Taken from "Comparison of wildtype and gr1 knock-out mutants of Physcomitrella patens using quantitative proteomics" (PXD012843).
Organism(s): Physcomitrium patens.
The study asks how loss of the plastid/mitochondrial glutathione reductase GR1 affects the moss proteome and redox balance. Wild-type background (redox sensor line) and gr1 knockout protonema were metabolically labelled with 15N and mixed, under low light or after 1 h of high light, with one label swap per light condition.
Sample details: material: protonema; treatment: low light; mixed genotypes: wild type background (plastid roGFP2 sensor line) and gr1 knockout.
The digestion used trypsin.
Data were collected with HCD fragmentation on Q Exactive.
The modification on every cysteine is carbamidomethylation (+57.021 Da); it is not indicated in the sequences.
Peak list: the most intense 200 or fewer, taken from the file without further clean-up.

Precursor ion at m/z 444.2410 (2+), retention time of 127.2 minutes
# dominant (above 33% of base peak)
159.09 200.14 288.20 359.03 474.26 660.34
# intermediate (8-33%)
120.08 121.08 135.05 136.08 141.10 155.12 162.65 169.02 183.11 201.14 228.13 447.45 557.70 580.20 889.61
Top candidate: NLWADLR
Match confidence: 90%
Next best: none
Modifications: none
Elemental formula: C40H62N12O11
Calculated mass: 886.4661 Da
Precursor mass error: +1.5 ppm
Cleavages seen: 3 of 6
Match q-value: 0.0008
Protein's organism: Physcomitrium patens
Residues whose order the peaks leave open: N1-L2, A4-D5, L6-R7
Ions assigned: y2 (288.20) | y4 (474.26) | y5 (660.34) | b2 (228.13) | a2 (200.14) | imm W (159.09) | a2 isotope (201.14)